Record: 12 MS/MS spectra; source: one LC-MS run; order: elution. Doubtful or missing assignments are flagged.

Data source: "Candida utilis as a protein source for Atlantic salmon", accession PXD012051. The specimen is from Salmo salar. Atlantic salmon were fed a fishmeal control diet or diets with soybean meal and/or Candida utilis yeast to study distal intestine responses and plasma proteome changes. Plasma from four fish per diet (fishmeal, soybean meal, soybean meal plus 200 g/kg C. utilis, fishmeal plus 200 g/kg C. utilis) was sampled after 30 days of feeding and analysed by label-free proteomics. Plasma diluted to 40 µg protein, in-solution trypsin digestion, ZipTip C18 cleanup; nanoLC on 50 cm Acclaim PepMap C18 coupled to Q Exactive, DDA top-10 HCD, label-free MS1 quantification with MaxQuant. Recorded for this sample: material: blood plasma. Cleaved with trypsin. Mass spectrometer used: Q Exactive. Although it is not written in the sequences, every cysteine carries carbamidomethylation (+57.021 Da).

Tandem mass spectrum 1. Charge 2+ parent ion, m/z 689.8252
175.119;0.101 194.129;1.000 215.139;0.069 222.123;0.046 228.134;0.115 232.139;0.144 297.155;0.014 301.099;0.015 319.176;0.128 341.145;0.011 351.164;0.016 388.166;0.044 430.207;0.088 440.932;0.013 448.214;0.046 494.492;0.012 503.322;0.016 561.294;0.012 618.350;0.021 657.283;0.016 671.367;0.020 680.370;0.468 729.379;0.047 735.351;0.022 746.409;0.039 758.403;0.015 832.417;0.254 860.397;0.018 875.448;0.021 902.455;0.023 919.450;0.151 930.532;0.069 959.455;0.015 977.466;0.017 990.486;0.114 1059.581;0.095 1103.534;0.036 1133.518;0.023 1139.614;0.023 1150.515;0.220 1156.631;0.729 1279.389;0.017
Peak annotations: {"y1 +R": 175.119, "y8": 990.486, "y9 +C": 1150.515, "b2 +VQ": 228.134, "b3 +C": 388.166}
Rank 1: VQCLWCLGDAR selected as M+1
Chance of being right: 0.30

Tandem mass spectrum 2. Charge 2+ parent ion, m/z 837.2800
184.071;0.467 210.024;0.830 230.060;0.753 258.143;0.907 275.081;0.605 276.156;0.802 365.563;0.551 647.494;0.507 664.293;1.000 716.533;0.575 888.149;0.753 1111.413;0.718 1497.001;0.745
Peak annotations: {"y2 +EK": 276.156, "y5 +WSD": 664.293, "y9": 1111.413, "b2 +CN": 275.081, "y2-H2O": 258.143}
Rank 1: CNGDDDCGDWSDEK selected as M+1
Chance of being right: 0.90

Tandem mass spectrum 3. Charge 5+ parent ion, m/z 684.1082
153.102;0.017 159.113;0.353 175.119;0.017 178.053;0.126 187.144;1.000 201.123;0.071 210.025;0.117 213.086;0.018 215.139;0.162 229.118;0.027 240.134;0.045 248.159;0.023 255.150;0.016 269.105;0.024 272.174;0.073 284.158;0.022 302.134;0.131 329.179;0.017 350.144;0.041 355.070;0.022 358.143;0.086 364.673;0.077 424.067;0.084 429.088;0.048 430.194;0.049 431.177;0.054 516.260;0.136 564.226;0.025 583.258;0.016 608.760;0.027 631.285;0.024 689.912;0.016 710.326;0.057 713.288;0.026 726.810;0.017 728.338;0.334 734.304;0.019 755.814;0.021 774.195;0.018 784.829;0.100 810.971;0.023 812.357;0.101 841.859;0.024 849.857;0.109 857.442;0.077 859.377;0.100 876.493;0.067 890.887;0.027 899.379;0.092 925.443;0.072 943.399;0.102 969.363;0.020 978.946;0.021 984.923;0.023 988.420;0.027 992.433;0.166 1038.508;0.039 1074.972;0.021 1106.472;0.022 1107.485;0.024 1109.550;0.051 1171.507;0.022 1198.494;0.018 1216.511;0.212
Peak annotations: {"y2 +TK": 248.159, "y5 +DHM": 631.285, "y6 +P": 728.338, "y6++": 364.673, "y7 +M": 859.377, "y7++": 430.194, "y8 +E": 988.420, "y10 +PM": 1216.511, "y10++": 608.760, "b2 +TI": 215.139, "b5 +SVD": 516.260, "y6-H2O": 710.326, "y10-H2O": 1198.494, "y16-H2O++": 890.887, "b3-H2O": 284.158, "a2": 187.144, "internal IS": 201.123, "internal PD": 213.086, "internal DL": 229.118, "internal HM": 269.105, "internal SVD": 302.134, "internal PDH": 350.144, "internal PME": 358.143}
Rank 1: TISVDLQGEHWGYEGTHGMVPMEMPDHMTK selected as M+3
Chance of being right: 0.85

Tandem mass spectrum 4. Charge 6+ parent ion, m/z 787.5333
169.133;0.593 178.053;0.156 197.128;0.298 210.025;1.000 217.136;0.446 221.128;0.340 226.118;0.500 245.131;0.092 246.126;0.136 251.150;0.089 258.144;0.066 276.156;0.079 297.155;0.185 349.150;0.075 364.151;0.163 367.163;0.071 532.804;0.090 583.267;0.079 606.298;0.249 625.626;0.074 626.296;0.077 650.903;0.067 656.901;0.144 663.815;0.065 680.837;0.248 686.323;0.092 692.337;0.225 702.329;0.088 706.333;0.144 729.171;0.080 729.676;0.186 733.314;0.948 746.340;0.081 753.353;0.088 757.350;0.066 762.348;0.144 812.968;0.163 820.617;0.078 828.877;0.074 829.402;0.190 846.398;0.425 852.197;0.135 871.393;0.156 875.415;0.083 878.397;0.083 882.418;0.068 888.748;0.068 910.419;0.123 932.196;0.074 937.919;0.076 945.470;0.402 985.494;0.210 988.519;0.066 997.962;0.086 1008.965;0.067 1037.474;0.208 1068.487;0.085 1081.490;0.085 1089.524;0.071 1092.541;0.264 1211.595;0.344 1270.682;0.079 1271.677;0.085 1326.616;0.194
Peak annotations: nothing assigned
Rank 1: no reliable match

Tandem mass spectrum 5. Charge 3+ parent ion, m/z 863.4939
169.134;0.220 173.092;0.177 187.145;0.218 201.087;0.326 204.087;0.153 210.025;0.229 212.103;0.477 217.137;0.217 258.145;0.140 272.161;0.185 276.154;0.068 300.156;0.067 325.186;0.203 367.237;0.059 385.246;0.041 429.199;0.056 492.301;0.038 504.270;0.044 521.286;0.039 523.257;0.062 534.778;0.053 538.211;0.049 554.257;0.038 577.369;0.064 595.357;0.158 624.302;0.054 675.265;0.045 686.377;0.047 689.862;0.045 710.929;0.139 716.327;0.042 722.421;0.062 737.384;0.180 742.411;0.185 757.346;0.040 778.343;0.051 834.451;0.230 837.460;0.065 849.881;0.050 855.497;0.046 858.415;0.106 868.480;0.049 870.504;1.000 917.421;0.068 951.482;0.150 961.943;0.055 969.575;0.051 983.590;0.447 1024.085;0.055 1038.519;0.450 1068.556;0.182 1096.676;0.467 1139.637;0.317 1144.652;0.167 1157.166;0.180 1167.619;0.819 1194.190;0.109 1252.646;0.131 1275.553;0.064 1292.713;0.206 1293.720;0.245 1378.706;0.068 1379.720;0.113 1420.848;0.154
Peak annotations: {"y2 +EK": 276.154, "y4 +ID": 504.270, "y7 +PIR": 870.504, "y8 +I": 983.590, "y8++": 492.301, "y9 +I": 1096.676, "y12 +PNI": 1420.848, "y12++": 710.929, "y19++": 1144.652, "y20++ +V": 1194.190, "b2 +AE": 201.087, "b3 +V": 300.156, "b4 +E": 429.199, "b7 +LCR": 858.415, "b9 +PL": 1068.556, "b9++": 534.778, "b10 +V": 1167.619, "b12 +PN": 1378.706, "b12++": 689.862, "y2-H2O": 258.145, "a2": 173.092, "a3": 272.161, "internal PN": 212.103, "internal PNI": 325.186, "internal PIRID": 595.357, "b12 iso1": 1379.720}
Rank 1: AEVELCRPLVPNIIIPIRIDEK selected as M+1
Chance of being right: 0.99

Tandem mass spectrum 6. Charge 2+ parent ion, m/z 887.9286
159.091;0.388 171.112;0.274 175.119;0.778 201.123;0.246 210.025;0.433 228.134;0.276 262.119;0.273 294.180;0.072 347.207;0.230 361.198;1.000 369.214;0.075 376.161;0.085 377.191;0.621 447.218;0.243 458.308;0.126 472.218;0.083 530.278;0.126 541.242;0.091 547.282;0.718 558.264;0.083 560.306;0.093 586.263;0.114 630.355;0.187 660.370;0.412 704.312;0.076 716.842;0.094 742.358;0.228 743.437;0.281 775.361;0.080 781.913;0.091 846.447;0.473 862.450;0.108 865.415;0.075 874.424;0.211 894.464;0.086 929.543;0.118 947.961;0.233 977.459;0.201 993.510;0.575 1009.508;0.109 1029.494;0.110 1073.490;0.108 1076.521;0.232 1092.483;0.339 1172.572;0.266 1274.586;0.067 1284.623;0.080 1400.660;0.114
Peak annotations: nothing assigned
Rank 1: no peptide assigned

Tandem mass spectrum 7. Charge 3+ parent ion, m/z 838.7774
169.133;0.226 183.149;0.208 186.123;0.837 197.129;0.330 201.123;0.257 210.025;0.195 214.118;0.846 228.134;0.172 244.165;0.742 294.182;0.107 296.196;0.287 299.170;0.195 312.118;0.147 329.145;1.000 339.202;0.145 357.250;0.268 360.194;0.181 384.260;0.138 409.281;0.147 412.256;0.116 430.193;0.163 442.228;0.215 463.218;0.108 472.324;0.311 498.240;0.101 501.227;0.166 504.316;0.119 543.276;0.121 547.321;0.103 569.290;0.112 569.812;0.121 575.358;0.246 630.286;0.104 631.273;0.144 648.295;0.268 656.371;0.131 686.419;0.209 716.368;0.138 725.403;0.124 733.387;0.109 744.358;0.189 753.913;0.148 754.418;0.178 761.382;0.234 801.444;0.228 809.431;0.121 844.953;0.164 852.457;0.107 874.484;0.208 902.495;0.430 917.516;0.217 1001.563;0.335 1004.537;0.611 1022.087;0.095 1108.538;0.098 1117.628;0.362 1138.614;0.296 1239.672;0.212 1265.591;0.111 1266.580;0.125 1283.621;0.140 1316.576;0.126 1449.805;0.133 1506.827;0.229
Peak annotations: {"y2 +PK": 244.165, "y3 +L": 357.250, "y4 +F": 504.316, "y5 +A": 575.358, "y8 +DNI": 917.516, "y9 +S": 1004.537, "y10 +I": 1117.628, "y16++": 852.457, "b11": 1283.621, "b11-H2O": 1265.591, "b11-NH3": 1266.580, "internal NIA": 299.170, "internal ISDN": 430.193, "internal FSLD": 463.218}
Rank 1: QKFMQFSLDTGIISDNIAFLPK selected as M+1
Chance of being right: 0.90

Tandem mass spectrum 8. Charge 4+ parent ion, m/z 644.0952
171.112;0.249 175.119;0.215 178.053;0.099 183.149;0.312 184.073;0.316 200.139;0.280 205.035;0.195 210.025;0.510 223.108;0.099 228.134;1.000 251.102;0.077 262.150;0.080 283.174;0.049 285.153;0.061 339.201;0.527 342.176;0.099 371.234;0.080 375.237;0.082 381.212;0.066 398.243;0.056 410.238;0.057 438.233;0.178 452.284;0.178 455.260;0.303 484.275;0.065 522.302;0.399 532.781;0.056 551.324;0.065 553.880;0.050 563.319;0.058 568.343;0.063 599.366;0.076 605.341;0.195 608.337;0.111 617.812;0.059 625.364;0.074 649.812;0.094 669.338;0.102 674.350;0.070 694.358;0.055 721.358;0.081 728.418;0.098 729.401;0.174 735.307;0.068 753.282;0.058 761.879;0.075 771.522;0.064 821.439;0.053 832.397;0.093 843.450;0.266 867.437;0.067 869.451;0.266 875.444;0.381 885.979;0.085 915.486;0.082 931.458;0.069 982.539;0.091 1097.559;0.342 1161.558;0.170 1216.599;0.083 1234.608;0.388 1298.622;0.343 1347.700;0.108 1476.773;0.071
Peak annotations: {"y1 +R": 175.119, "y2 +S": 262.150, "y3 +L": 375.237, "y4 +F": 522.302, "y5 +M(ox)": 669.338, "y6 +Y": 832.397, "y9 +DLT": 1161.558, "y10 +H": 1298.622, "y10++": 649.812, "y14++": 875.444, "b2 +IN": 228.134, "b4 +LN": 455.260, "b5 +L": 568.343, "b6 +G": 625.364, "y5-CH4SO": 605.341, "y7-CH4SO": 869.451, "y8-CH4SO": 982.539, "y9-CH4SO": 1097.559, "y10-CH4SO++": 617.812, "y11-CH4SO": 1347.700, "y14-CH4SO++": 843.450, "b4-NH3": 438.233, "b6-NH3": 608.337, "a2": 200.139, "internal NLG": 285.153, "internal PIQ": 339.201, "internal NLN": 342.176, "internal PIQI": 452.284}
Rank 1: INLNLGPTPIQIHDLTYM(ox)FLSR selected as M+1
Chance of being right: 0.99

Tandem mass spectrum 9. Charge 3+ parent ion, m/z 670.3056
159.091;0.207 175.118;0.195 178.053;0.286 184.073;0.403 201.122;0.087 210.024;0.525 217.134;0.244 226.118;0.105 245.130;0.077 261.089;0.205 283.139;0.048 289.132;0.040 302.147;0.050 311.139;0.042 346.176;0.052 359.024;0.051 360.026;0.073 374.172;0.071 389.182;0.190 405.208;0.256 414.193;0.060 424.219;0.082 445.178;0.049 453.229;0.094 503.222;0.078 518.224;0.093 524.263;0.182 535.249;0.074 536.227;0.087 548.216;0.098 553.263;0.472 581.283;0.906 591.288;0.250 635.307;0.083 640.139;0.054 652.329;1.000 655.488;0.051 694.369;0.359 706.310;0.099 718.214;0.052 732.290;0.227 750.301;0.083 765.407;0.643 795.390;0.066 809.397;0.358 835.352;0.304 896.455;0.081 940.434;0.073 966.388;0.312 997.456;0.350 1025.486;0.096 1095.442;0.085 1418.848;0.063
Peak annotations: {"y1 +R": 175.118, "y3 +FM": 453.229, "y4 +A": 524.263, "y5 +G": 581.283, "y6 +L": 694.369, "y7 +D": 809.397, "y8 +M": 940.434, "y9 +G": 997.456, "b9": 750.301, "y2-NH3": 289.132, "y13-H2O++": 706.310, "b6-H2O": 503.222, "b9-H2O": 732.290}
Rank 1: TGGTGFGGDP(ox)FGMDLGAFMR selected as M+2
Chance of being right: 0.85

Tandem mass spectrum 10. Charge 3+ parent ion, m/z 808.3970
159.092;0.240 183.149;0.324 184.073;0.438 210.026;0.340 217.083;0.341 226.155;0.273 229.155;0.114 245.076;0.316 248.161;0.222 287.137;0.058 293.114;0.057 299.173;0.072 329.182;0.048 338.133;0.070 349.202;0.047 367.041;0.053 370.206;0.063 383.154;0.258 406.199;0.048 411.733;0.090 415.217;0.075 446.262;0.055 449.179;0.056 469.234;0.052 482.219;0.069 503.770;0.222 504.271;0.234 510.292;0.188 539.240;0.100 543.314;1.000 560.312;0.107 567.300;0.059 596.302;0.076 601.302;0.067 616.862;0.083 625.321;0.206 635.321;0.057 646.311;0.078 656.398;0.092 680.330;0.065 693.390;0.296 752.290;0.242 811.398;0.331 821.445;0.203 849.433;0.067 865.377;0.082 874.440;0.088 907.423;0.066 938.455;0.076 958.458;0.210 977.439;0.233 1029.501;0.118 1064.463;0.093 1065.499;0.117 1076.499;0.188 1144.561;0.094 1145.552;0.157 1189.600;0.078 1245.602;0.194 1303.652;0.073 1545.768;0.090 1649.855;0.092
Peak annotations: {"y2 +TK": 248.161, "y4 +YV": 510.292, "y5 +D": 625.321, "y6 +W": 811.398, "y6++": 406.199, "y7 +F": 958.458, "y8 +A": 1029.501, "b2 +DE": 245.076, "b8++": 469.234, "a2": 217.083, "internal FWD": 449.179, "internal PQLEQ": 596.302, "internal PKPQLE": 693.390, "imm W": 159.092}
Rank 1: DEPKPQLEQLTDAFWDYVTK
Chance of being right: 0.90

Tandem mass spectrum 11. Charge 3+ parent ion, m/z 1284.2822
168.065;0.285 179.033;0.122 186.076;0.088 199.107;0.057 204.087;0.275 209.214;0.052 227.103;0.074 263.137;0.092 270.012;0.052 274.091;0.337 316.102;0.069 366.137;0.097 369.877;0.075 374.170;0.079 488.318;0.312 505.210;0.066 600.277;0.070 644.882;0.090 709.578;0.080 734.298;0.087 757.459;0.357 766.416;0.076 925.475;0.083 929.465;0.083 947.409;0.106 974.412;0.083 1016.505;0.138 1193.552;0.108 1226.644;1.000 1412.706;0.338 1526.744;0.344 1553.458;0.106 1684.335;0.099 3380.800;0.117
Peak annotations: {"y4": 488.318, "y6 +YD": 766.416, "y7 +Y": 929.465, "y8 +S": 1016.505, "y10 +PI": 1226.644, "y12 +GE": 1412.706, "y13 +N": 1526.744, "b2 +YV": 263.137, "b9": 974.412, "internal PE-CO": 199.107, "internal PE": 227.103, "internal FPE": 374.170}
Rank 1: YVYTATSGMPDFPEFM(ox)TVGLVNGEPISYYDSIIR selected as M+2
Chance of being right: 0.65
Next best: YVYTATSGM(ox)PDFPEFMTVGLVNGEPISYYDSIIR selected as M+2 [0.15]
The peaks do not settle the modification site.

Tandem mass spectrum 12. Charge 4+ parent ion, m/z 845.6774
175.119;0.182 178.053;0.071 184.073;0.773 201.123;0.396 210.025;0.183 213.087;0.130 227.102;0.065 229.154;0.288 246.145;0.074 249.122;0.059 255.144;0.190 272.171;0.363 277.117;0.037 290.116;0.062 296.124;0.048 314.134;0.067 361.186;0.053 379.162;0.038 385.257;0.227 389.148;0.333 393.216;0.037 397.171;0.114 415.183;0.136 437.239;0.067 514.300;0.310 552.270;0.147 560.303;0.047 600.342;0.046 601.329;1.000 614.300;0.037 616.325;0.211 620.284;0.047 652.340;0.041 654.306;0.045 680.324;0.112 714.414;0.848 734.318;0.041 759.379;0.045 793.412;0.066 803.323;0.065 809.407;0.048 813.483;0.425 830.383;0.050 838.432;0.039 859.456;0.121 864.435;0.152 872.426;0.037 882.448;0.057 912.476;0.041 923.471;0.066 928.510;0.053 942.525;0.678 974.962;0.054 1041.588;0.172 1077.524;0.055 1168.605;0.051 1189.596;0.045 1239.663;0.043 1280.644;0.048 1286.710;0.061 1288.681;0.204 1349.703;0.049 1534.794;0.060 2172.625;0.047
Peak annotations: {"y1 +R": 175.119, "y2 +P": 272.171, "y3 +I": 385.257, "y4 +E": 514.300, "y5 +S": 601.329, "y6 +I": 714.414, "y7 +V": 813.483, "y8 +E": 942.525, "y9 +V": 1041.588, "y22++": 1239.663, "b3 +DLC": 389.148, "b7": 803.323, "y2-NH3": 255.144, "a2": 201.123, "internal PD": 213.087, "internal PDT-H2O": 296.124, "internal PDT": 314.134, "internal PDTT": 415.183, "internal PPIE": 437.239, "internal PPIED": 552.270, "internal PPIEDQ": 680.324}
Rank 1: DLCPDTTPPIEDQIAKEVENAVEVISEIPR selected as M+2
Chance of being right: 0.85